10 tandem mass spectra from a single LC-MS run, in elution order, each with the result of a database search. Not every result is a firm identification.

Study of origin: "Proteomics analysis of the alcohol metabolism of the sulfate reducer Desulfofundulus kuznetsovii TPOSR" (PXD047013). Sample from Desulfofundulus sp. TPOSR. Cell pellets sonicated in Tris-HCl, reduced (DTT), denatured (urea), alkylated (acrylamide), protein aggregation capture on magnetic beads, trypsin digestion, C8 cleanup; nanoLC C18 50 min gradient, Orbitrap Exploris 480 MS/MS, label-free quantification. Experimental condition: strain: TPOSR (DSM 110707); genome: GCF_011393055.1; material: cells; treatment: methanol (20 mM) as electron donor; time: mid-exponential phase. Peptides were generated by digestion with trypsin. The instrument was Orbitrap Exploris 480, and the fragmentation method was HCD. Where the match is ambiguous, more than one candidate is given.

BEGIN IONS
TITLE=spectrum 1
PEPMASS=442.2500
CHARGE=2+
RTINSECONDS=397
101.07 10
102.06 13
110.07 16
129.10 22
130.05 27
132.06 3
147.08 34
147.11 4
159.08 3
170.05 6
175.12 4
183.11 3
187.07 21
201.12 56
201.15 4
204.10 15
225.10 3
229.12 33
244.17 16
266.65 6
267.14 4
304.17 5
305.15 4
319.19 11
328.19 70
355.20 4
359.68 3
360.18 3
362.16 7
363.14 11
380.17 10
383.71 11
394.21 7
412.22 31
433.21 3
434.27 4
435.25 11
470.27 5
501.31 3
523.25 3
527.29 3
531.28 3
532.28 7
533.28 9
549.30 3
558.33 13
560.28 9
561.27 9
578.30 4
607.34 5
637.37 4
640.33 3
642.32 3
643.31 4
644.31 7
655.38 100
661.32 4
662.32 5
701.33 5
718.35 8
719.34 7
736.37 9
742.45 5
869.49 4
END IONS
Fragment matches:
* 147.11 = y1 +K
* 244.17 = y2 +P
* 501.31 = y4 +KE
* 558.33 = y5 +G
* 655.38 = y6 +P
* 328.19 = y6^2
* 229.12 = b2 +VE
* 640.33 = b6
* 129.10 = y1-H2O
* 355.20 = y3-H2O
* 637.37 = y6-H2O
* 319.19 = y6-H2O^2
* 383.71 = y7-H2O^2
* 201.12 = a2
* 412.22 = EPGK internal
* 102.06 = immonium E
Hits:
  VEPGKEPK: 98%

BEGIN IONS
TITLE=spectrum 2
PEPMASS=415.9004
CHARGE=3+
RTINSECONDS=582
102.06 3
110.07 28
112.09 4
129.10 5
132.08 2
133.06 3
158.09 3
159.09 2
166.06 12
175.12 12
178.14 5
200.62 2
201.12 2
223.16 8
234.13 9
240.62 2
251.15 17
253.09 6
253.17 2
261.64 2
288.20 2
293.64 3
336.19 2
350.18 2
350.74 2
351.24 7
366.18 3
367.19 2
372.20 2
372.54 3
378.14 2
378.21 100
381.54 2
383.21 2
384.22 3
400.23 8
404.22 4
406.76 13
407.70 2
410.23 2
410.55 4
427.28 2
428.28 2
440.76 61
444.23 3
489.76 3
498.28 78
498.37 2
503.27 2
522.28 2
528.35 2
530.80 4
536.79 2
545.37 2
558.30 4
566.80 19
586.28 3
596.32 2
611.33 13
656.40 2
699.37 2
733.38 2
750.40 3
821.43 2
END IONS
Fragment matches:
* 175.12 = y1 +R
* 400.23 = y4 +PGA
* 200.62 = y4^2
* 611.33 = y6 +PN
* 384.22 = y7^2 +R
* 440.76 = y8^2 +L
* 498.28 = y9^2 +D
* 566.80 = y10^2 +H
* 378.21 = y10^3
* 251.15 = b2 +LH
* 366.18 = b3 +D
* 158.09 = y1-NH3
* 383.21 = y4-NH3
* 489.76 = y9-NH3^2
* 558.30 = y10-NH3^2
* 223.16 = a2
* 410.23 = precursor-NH3^3
* 253.09 = HD internal
* 522.28 = HDLR internal
* 110.07 = immonium H
* 112.09 = immonium R-NH3
Hits:
  LHDLRPNPGAR: 99%

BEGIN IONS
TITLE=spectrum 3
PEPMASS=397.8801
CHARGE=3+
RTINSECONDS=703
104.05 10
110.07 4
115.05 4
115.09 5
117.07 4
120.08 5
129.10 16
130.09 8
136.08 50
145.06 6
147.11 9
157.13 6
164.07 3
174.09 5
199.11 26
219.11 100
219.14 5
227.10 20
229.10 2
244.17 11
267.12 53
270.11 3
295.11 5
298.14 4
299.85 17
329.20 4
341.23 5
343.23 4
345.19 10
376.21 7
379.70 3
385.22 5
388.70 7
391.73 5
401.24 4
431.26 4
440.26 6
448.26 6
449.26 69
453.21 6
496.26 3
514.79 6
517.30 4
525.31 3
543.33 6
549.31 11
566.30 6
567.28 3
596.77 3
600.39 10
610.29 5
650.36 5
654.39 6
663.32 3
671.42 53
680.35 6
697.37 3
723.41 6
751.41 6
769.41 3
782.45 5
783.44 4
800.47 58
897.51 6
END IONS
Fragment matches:
* 147.11 = y1 +K
* 343.23 = y3 +PV
* 600.39 = y5 +TR
* 671.42 = y6 +A
* 800.47 = y7 +E
* 897.51 = y8 +P
* 449.26 = y8^2
* 299.85 = y8^3
* 514.79 = y9^2 +M
* 295.11 = b2 +YM
* 129.10 = y1-H2O
* 130.09 = y1-NH3
* 654.39 = y6-NH3
* 782.45 = y7-H2O
* 783.44 = y7-NH3
* 391.73 = y7-H2O^2
* 440.26 = y8-H2O^2
* 267.12 = a2
* 199.11 = PE-CO internal
* 227.10 = PE internal
* 298.14 = PEA internal
* 329.20 = ATR internal
* 104.05 = immonium M
* 136.08 = immonium Y
Hits:
  YMPEATRPVK: 99%

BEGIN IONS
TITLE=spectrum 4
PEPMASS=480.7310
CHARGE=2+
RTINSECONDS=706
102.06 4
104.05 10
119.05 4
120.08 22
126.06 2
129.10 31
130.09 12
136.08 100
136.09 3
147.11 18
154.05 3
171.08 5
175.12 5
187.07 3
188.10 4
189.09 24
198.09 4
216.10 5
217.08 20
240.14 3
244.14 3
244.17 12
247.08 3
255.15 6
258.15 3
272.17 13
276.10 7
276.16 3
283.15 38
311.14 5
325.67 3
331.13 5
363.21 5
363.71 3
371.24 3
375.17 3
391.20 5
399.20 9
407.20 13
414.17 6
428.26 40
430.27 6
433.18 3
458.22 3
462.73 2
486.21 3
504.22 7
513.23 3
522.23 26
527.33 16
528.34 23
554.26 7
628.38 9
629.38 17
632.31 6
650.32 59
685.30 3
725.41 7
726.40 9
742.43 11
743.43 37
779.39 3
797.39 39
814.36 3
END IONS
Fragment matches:
* 147.11 = y1 +K
* 276.16 = y2 +E
* 407.20 = y3 +M
* 522.23 = y4 +D
* 650.32 = y5 +K
* 325.67 = y5^2
* 797.39 = y6 +F
* 399.20 = y6^2
* 311.14 = b2 +YF
* 554.26 = b4 +KD
* 685.30 = b5 +M
* 814.36 = b6 +E
* 129.10 = y1-H2O
* 130.09 = y1-NH3
* 258.15 = y2-H2O
* 504.22 = y4-H2O
* 632.31 = y5-H2O
* 779.39 = y6-H2O
* 283.15 = a2
* 247.08 = DM internal
* 375.17 = KDM internal
* 391.20 = FKD internal
* 102.06 = immonium E
* 104.05 = immonium M
* 120.08 = immonium F
* 136.08 = immonium Y
Hits:
  YFKDMEK: 99%

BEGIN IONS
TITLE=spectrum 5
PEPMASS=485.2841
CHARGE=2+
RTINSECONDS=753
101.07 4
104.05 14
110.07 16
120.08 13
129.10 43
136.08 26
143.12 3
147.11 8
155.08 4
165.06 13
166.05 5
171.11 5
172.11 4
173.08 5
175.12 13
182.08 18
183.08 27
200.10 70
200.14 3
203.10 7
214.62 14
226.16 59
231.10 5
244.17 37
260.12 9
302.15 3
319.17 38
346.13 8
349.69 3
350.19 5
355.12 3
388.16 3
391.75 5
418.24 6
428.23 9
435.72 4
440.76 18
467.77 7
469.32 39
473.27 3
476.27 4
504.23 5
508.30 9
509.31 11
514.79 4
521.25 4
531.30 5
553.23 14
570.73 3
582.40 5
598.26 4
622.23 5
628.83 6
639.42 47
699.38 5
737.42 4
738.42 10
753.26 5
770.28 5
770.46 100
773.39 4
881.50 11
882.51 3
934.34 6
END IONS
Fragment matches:
* 147.11 = y1 +K
* 244.17 = y2 +P
* 469.32 = y4 +PK
* 582.40 = y5 +L
* 639.42 = y6 +G
* 770.46 = y7 +M
* 200.10 = b2 +AQ
* 388.16 = b4 +MG
* 129.10 = y1-H2O
* 226.16 = y2-H2O
* 881.50 = y8-NH3
* 183.08 = b2-NH3
* 172.11 = a2
* 476.27 = precursor-H2O^2
* 143.12 = GL-CO internal
* 171.11 = GL internal
* 101.07 = immonium Q
* 104.05 = immonium M
Hits:
  AQMGLPKPK: 99%

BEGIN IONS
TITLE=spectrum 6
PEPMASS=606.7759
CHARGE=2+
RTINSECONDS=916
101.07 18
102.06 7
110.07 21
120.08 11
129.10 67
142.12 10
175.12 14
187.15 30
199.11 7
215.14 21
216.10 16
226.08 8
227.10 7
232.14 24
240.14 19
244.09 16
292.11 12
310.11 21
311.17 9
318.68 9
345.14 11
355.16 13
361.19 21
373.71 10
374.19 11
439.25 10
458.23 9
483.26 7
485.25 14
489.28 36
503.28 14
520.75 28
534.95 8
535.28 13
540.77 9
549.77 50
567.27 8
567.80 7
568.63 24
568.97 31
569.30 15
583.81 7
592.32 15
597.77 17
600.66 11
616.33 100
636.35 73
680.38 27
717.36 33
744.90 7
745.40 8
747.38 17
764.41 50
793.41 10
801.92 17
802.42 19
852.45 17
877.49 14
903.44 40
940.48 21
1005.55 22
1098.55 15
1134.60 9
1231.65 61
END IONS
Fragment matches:
* 175.12 = y1 +R
* 717.36 = y6
* 903.44 = y7 +W
* 520.75 = y8^2 +H
* 310.11 = b3 +GDH
* 292.11 = b3-H2O
* 597.77 = precursor-H2O^2
* 102.06 = immonium E
* 110.07 = immonium H
Hits:
  GDHWNEEGLR: 75%
  none of these: 25%

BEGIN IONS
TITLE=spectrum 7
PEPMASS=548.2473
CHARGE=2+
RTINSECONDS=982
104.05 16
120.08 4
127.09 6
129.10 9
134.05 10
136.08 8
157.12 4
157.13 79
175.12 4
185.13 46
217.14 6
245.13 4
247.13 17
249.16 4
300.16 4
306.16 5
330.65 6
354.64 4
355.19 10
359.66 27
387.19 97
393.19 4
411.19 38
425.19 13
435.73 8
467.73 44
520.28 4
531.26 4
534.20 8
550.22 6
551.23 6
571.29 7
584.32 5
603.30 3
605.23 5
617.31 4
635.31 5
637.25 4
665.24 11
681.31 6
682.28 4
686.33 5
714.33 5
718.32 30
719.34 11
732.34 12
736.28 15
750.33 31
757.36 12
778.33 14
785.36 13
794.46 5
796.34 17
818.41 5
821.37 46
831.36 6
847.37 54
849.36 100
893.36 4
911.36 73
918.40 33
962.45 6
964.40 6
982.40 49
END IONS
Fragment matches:
* 134.05 = y1 +D
* 247.13 = y2 +I
* 681.31 = y5 +RM(+15.99)M
* 796.34 = y6 +D
* 911.36 = y7 +D
* 982.40 = y8 +A
* 185.13 = b2 +LA
* 300.16 = b3 +D
* 571.29 = b5 +DR
* 718.32 = b6 +M(+15.99)
* 359.66 = b6^2
* 849.36 = b7 +M
* 425.19 = b7^2
* 962.45 = b8 +I
* 617.31 = y5-CH4SO
* 732.34 = y6-CH4SO
* 778.33 = y6-H2O
* 847.37 = y7-CH4SO
* 893.36 = y7-H2O
* 918.40 = y8-CH4SO
* 964.40 = y8-H2O
* 785.36 = b7-CH4SO
* 831.36 = b7-H2O
* 157.13 = a2
* 821.37 = a7
* 217.14 = MI-CO internal
* 245.13 = MI internal
* 534.20 = DDRM(+15.99) internal
* 550.22 = DRM(+15.99)M internal
* 104.05 = immonium M
Hits:
  LADDRM(+15.99)MID: 99%

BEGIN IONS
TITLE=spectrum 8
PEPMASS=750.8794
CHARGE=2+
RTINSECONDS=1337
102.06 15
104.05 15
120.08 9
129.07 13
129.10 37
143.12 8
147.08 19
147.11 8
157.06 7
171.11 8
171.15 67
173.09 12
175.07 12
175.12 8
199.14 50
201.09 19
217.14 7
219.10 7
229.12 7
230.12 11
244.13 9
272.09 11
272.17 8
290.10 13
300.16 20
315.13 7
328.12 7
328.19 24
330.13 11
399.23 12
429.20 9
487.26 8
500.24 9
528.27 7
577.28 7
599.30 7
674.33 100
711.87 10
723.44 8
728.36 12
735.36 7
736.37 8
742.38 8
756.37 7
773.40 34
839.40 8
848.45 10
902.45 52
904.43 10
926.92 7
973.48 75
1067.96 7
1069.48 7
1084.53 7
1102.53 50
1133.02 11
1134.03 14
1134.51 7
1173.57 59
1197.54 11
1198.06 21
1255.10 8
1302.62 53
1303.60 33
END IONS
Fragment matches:
* 219.10 = y2 +AE
* 577.28 = y5 +RAM
* 674.33 = y6 +P
* 773.40 = y7 +V
* 902.45 = y8 +E
* 973.48 = y9 +A
* 1102.53 = y10 +E
* 1173.57 = y11 +A
* 1302.62 = y12 +E
* 199.14 = b2 +VV
* 328.19 = b3 +E
* 399.23 = b4 +A
* 528.27 = b5 +E
* 599.30 = b6 +A
* 728.36 = b7 +E
* 201.09 = y2-H2O
* 756.37 = y7-NH3
* 1084.53 = y10-H2O
* 171.15 = a2
* 742.38 = precursor-NH3^2
* 229.12 = VE internal
* 300.16 = VEA internal
* 330.13 = EAE internal
* 429.20 = VEAE internal
* 102.06 = immonium E
* 104.05 = immonium M
Hits:
  VVEAEAEVPRAMAE: 99%

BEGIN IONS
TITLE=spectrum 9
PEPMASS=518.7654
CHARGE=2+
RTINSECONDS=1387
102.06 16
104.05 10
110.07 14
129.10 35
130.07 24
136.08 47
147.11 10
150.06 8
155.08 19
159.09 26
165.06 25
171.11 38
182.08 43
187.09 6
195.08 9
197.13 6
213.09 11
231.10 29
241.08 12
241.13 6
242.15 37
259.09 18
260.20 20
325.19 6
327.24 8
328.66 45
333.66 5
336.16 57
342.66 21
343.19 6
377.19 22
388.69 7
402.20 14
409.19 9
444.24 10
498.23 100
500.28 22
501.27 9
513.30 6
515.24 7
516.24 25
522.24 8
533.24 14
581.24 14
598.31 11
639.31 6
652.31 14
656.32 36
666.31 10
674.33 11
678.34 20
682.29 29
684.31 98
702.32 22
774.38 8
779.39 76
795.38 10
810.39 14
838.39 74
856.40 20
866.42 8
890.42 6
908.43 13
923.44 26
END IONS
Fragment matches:
* 150.06 = y1 +M
* 409.19 = y3 +KM
* 581.24 = y5 +GD
* 682.29 = y6 +T
* 795.38 = y7 +L
* 866.42 = y8 +A
* 923.44 = y9 +G
* 171.11 = b2 +IG
* 242.15 = b3 +A
* 444.24 = b9^2
* 104.05 = immonium M
Hits:
  IGALTGDKMM: 90%

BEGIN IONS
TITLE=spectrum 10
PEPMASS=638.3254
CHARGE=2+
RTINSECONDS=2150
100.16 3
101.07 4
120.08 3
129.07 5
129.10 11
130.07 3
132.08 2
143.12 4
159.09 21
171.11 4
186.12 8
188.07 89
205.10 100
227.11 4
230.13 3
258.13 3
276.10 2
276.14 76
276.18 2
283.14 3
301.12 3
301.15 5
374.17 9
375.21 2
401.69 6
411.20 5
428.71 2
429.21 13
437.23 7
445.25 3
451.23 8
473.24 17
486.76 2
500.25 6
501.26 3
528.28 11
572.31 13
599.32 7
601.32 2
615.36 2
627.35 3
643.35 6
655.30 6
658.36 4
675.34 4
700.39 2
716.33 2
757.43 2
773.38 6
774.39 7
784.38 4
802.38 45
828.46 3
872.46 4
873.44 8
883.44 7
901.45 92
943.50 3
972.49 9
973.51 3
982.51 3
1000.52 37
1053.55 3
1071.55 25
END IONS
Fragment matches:
* 205.10 = y1 +W
* 276.14 = y2 +A
* 375.21 = y3 +V
* 129.07 = b2 +GA
* 301.12 = b4 +DG
* 429.21 = b5 +K
* 655.30 = b7 +PE
* 802.38 = b8 +F
* 401.69 = b8^2
* 901.45 = b9 +V
* 451.23 = b9^2
* 1000.52 = b10 +V
* 1071.55 = b11 +A
* 258.13 = y2-H2O
* 411.20 = b5-H2O
* 883.44 = b9-H2O
* 982.51 = b10-H2O
* 1053.55 = b11-H2O
* 101.07 = a2
* 143.12 = VA-CO internal
* 171.11 = VA internal
* 186.12 = GK internal
* 227.11 = PE internal
* 301.15 = DGK internal
* 374.17 = PEF internal
* 473.24 = PEFV internal
* 572.31 = PEFVV internal
* 643.35 = PEFVVA internal
* 120.08 = immonium F
* 159.09 = immonium W
Hits:
  GADGKPEFVVAW: 99%